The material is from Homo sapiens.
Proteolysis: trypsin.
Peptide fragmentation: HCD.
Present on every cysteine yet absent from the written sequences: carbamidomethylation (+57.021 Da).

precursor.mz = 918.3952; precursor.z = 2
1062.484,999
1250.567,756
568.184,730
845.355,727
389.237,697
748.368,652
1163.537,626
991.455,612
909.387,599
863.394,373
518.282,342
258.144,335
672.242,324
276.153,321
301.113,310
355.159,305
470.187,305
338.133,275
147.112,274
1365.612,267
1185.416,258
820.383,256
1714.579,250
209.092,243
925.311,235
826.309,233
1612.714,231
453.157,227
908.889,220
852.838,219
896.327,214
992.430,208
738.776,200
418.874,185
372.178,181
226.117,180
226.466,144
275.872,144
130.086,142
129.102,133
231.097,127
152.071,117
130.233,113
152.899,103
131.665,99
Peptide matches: {"[+42.0106]-QGEDNSTAQDTEELEK": "90%"}
Modified residues: acetylation on the N-terminus
Precursor error: +2.9 ppm
Protein: Protein LYRIC (MTDH, Q86UE4)
Organism: Homo sapiens
Residues the ladder does not order: Q1-N5, T11-E12
Fragment assignments:
y9	1062.484
y11	1250.567
y3	389.237
y6	748.368
y10	1163.537
y8	991.455
prec-H2O++	909.387
y7	863.394
y4	518.282
y2-H2O	258.144
y2	276.153
y1	147.112
y1-NH3	130.086
y1-H2O	129.102
internal TE	231.097